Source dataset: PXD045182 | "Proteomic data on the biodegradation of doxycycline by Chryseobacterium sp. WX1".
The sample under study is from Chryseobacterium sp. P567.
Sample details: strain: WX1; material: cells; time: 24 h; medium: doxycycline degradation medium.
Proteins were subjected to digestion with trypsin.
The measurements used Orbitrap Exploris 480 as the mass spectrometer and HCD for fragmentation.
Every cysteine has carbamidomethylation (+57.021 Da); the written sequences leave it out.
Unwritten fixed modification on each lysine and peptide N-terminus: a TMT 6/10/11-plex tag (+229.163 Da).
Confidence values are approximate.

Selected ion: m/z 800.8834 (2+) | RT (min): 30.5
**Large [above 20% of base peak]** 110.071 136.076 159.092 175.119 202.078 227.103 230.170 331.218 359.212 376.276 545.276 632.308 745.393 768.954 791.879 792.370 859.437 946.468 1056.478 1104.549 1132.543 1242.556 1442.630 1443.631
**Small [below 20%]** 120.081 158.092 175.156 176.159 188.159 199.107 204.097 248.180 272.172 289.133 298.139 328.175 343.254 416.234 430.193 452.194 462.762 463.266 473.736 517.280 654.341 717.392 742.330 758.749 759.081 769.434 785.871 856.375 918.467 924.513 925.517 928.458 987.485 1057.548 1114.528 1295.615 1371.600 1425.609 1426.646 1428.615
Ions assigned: {"immonium F": 120.081, "y1-NH3": 158.092, "immonium W": 159.092, "y1": 175.119, "tag ion": 230.170, "a1": 331.218, "b1": 359.212, "b2": 416.234, "y3-NH3": 452.194, "a3": 517.280, "b3": 545.276, "y5": 742.330, "b5": 745.393, "p-H2O++": 791.879, "p-NH3++": 792.370, "y6": 856.375, "b6": 859.437, "a7": 918.467, "b7-H2O": 928.458, "b7": 946.468, "a8": 1104.549, "b8-H2O": 1114.528, "b8": 1132.543, "y10": 1242.556, "b10": 1426.646}
Best hit: EGETVNSWFM[Oxidation]R (near certain)
Modified residues: oxidation on M10
Chemical formula: C67[13C]4H106N17[15N]O22S
Theoretical neutral mass: 1599.7554 Da
Mass error: -2.0 ppm
Intensity explained: 46%
Bond coverage: 8 of 10
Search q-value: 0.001
From protein: SusC/RagA family TonB-linked outer membrane protein (AOB46_22665, A0A0N1KQY3)
Location: 312-322
Observed mass: 1599.752 Da